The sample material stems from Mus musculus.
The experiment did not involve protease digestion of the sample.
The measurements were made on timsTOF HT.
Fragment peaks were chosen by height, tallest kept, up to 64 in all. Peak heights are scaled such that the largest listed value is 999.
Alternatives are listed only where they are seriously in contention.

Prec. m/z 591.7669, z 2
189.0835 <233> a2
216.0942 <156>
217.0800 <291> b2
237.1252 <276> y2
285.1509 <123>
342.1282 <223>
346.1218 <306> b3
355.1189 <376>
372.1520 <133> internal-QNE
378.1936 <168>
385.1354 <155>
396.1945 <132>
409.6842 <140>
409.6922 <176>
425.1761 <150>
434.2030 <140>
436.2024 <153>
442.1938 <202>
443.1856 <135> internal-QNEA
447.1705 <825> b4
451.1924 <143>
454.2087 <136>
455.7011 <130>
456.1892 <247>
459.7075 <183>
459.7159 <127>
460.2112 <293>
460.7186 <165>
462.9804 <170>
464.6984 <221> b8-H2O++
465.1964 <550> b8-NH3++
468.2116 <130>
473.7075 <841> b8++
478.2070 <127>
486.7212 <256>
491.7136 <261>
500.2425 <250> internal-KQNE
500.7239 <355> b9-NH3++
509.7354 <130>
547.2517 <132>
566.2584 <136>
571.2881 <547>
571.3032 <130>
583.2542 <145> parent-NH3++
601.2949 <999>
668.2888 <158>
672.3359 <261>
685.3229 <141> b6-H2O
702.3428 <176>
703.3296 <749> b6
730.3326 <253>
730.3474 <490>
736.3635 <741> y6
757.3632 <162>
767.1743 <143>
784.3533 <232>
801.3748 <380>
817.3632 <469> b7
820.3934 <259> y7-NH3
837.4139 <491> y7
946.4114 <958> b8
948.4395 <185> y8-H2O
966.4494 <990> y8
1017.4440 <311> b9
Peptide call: SEETKQNEAF, 0.99
Molecular formula: C49H75N13O21
Cleavages seen: 7 of 9
Measured neutral mass: 1181.519 Da